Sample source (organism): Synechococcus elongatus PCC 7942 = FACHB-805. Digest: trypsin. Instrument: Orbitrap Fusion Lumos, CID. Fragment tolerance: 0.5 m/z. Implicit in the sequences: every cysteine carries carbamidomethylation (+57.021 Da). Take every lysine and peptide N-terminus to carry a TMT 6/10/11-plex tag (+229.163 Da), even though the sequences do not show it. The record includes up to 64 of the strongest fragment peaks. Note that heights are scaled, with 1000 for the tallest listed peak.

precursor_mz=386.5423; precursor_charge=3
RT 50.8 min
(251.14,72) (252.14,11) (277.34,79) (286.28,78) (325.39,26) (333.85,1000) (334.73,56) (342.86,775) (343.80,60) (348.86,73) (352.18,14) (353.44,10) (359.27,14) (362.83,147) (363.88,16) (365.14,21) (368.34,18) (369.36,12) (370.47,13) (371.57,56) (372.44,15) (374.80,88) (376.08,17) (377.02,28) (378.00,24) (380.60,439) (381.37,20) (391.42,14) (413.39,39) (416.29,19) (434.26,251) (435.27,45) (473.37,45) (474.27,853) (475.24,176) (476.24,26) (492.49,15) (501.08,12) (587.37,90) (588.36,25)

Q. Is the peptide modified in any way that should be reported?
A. Nope.

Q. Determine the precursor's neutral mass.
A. 1156.605 Da, where the mass equals 3 times (m/z − 1.00728).

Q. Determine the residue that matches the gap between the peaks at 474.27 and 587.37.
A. Between the peaks lies a gap of 113.10, matching leucine or isoleucine (L/I), for which the residue mass is 113.08.

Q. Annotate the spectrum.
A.
  434.26 y4
  286.28 y5^2+
  342.86 y6^2+
  474.27 b2
  587.37 b3
  362.83 b4^2+
  413.39 b5^2+
  333.85 y6-H2O^2+
  380.60 prec-H2O^3+
  435.27 y4 M+1
  475.24 b2 M+1
  588.36 b3 M+1

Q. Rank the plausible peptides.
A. EDLHTASR - almost certain, 99%